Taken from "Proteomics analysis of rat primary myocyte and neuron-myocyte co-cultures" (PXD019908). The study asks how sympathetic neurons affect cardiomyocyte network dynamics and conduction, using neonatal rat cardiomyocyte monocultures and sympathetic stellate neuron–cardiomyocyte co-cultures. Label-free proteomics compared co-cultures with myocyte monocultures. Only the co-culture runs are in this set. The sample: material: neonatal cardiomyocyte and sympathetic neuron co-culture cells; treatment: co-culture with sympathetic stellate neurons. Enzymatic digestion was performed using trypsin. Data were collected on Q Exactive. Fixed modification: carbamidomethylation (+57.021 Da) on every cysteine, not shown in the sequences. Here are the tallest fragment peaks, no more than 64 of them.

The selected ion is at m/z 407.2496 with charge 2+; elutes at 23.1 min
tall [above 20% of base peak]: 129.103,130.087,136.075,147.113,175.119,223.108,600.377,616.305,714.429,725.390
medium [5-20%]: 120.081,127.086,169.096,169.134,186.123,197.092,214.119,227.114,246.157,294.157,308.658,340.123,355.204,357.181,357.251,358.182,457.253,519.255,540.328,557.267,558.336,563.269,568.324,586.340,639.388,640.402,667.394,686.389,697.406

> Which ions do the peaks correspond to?
129.103 y1-H2O, 130.087 y1-NH3, 147.113 y1, 186.123 a2, 197.092 b2-NH3, 214.119 b2, 357.251 y3, 358.182 internal NSR, 457.253 b4, 600.377 y5, 667.394 b6, 697.406 y6-NH3, 714.429 y6

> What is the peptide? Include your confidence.
VNSRPIK
Estimated confidence: 0.95
Lower-ranked matches: nothing close

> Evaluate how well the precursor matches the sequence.
Compared with the calculated m/z (407.2507), the error amounts to -2.7 ppm.